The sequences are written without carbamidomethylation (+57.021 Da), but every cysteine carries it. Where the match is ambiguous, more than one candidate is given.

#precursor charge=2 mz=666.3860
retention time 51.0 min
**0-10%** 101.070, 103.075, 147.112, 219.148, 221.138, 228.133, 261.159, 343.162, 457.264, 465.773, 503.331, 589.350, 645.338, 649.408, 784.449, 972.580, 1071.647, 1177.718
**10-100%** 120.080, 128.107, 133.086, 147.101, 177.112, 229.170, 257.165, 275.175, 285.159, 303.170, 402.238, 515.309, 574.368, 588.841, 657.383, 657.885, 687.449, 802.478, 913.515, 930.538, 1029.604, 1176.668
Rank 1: (ac)-LFVQDLATRVK (99%)
Chemical formula: C61H102N16O17
Calculated mass: 1330.7609 Da
Precursor mass error: -2.6 ppm
Peak identities: [(147.11, "y1"), (503.33, "y4"), (574.37, "y5"), (687.45, "y6"), (802.48, "y7"), (930.54, "y8"), (465.77, "y8 2+"), (1029.60, "y9"), (515.31, "y9 2+"), (1176.67, "y10"), (588.84, "y10 2+"), (303.17, "b2"), (402.24, "b3"), (913.52, "y8-NH3"), (457.26, "y8-NH3 2+"), (285.16, "b2-H2O"), (128.11, "a1"), (275.18, "a2"), (657.38, "parent-H2O 2+"), (228.13, "int. VQ"), (343.16, "int. VQD"), (101.07, "imm Q"), (120.08, "imm F"), (657.89, "parent-H2O 2+ iso1")]

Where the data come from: Derived from Homo sapiens. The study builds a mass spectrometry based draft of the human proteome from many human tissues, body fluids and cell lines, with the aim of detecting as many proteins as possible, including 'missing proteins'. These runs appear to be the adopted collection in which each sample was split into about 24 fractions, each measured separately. The digest was prepared with trypsin. Fragmentation method: HCD.